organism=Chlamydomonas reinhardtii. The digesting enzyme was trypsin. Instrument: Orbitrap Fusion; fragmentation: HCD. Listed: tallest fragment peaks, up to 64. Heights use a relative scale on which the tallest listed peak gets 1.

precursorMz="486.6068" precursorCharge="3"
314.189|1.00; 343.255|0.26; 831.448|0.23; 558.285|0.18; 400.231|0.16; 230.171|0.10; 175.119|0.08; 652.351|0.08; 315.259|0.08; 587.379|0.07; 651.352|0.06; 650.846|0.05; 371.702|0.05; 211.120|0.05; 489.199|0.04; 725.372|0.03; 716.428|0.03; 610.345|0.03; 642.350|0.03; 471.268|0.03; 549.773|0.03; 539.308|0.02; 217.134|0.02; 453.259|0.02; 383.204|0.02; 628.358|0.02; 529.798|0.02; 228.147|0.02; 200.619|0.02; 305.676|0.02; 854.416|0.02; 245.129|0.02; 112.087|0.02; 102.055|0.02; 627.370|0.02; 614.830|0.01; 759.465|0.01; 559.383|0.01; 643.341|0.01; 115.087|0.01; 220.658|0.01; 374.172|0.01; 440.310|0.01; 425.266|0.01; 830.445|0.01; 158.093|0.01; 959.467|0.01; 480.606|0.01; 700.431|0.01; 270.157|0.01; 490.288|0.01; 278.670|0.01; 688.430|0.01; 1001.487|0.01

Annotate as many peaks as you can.
102.06 E immonium, 112.09 R-NH3 immonium, 158.09 y1-NH3, 175.12 y1, 200.62 y3^2+, 217.13 internal PF-CO, 228.15 internal AR, 230.17 tag ion, 245.13 internal PF, 270.16 y4-NH3^2+, 278.67 y4^2+, 305.68 y5-NH3^2+, 314.19 y5^2+, 315.26 a1, 343.26 b1, 371.70 y6^2+, 374.17 internal PFE, 383.20 y3-NH3, 400.23 y3, 440.31 b2, 453.26 internal ARPQ, 480.61 precursor-H2O^3+, 489.20 internal PFED, 529.80 b7^2+, 539.31 y4-NH3, 549.77 y9-NH3^2+, 558.29 y9^2+, 559.38 a3, 587.38 b3, 610.35 y5-NH3, 627.37 y5, 642.35 b9^2+, 725.37 y6-NH3, 831.45 b5, 854.42 y7-NH3, 1001.49 y8-NH3

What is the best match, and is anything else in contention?
[TMT6plex]-LPFEDARPQR (confidence 99%)

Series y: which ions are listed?
y1, y3, y4, y5, y6 and y9.

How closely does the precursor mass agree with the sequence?
The mass error is -0.3 ppm, as the calculated m/z is 486.6069.

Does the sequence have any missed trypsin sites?
No.